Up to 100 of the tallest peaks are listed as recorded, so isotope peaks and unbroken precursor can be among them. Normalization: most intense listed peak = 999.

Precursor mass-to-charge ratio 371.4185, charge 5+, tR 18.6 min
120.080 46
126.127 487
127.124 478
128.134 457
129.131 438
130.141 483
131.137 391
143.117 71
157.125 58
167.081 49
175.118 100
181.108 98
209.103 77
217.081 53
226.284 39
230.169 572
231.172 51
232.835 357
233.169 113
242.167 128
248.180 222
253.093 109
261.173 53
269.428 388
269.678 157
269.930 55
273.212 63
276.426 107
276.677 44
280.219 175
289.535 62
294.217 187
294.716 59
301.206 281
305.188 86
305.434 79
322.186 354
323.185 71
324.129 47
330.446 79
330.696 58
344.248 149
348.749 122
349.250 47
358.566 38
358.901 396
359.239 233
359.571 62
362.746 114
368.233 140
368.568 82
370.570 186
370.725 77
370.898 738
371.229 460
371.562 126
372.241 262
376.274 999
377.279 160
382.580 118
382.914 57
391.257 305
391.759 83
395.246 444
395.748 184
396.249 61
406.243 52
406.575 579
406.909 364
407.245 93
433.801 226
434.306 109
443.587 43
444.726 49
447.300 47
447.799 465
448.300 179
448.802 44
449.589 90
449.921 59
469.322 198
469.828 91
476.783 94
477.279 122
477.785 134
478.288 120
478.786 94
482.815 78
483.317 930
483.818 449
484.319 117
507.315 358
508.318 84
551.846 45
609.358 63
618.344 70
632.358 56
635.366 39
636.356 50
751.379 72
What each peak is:
tag reporter: 126.13
tag reporter: 127.12
tag reporter: 128.13
tag reporter: 129.13
tag reporter: 130.14
tag reporter: 131.14
cleaved tag: 230.17
cleaved tag+i: 231.17
b(2)(3+): 242.17
b(3)(3+): 261.17
b(1)(2+): 294.22
b(1)(2+)+i: 294.72
internal LAH: 322.19
internal AHD: 324.13
b(2)(2+): 362.75
b(6)(3+): 368.23
b(6)(3+)+i: 368.57
y(1): 376.27
y(1)+i: 377.28
b(3)(2+): 391.26
b(3)(2+)+i: 391.76
b(7)(3+): 406.58
b(7)(3+)+i: 406.91
b(7)(3+)+2i: 407.25
y(5)(2+): 444.73
b(4)(2+): 447.80
b(4)(2+)+i: 448.30
b(4)(2+)+2i: 448.80
b(8)(3+): 449.59
b(8)(3+)+i: 449.92
b(5)(2+): 483.32
b(5)(2+)+i: 483.82
b(5)(2+)+2i: 484.32
y(2): 507.32
y(2)+i: 508.32
b(6)(2+): 551.85
b(7)(2+): 609.36
y(3)-18: 618.34
y(3): 636.36
y(4): 751.38
Ranking: {"[+229.1629]-K[+229.1629]HGLAHDEMK[+229.1629]": "99%"}
Calculated monoisotopic mass: 1852.0598 Da
Bonds covered: 9 of 9
Organism: Homo sapiens
Observed mass: 1852.056 Da
Stretches of unproven order: none

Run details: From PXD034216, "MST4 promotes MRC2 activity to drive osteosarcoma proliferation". Organism: Homo sapiens. The proteins underwent trypsin digestion. Setup: Orbitrap Fusion, HCD.